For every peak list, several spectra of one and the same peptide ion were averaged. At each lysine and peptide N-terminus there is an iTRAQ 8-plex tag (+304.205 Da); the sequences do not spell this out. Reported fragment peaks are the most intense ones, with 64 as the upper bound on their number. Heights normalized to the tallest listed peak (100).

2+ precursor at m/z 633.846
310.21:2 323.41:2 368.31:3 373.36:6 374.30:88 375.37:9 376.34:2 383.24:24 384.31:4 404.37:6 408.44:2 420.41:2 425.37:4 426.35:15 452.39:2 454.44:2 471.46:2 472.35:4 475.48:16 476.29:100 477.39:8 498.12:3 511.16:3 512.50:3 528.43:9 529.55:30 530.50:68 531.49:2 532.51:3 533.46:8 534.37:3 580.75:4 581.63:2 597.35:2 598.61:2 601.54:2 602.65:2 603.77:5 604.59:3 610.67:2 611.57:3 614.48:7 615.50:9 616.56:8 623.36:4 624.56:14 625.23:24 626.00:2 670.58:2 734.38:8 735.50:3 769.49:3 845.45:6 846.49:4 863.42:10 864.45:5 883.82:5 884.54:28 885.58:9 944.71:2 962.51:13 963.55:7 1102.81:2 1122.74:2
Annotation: {"y3 +HAR": 383.24, "y6 +HVD": 734.38, "y7 +E": 863.42, "b1 +V": 404.37, "b2 +E": 533.46, "b4 +HV": 769.49, "b5 +D": 884.54, "y7-H2O": 845.45, "y3 iso1": 384.31, "b2 iso1": 534.37, "y6 iso1": 735.50, "y7 iso1": 864.45, "b5 iso1": 885.58}
Likeliest peptide: VEHVDHAR
Certainty: 0.99
Competing matches: none
Modified residues: only the fixed ones
Chemical formula: C47[13C]7H87N18[15N]O16
Bond coverage: 4 of 7

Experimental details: The sample was obtained from Arabidopsis thaliana. Fragmentation | CID. Fragment tolerance: 0.5 m/z.